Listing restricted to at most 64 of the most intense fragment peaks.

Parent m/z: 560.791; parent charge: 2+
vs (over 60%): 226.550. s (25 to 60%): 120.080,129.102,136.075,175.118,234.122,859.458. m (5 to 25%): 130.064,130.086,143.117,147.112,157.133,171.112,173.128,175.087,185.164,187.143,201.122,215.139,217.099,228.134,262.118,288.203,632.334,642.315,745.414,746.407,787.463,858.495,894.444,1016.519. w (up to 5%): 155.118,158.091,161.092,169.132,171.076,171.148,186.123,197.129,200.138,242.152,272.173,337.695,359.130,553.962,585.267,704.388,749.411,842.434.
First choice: NFNINTELR, very high
PTMs: none
Calculated monoisotopic mass: 1119.5673 Da
Intensity explained: 38%
Bond coverage: 5 of 8
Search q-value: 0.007
Measured neutral mass: 1119.567 Da
Peaks accounted for: 120.08 (imm F), 158.09 (y1-NH3), 175.12 (y1), 234.12 (a2), 262.12 (b2), 288.20 (y2), 359.13 (b3-NH3), 632.33 (y5), 745.41 (y6), 842.43 (y7-NH3), 859.46 (y7)

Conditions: Sample details: material: tomb wall material. The protease used was trypsin. Acquisition details: instrument Orbitrap Exploris 480, fragmentation HCD.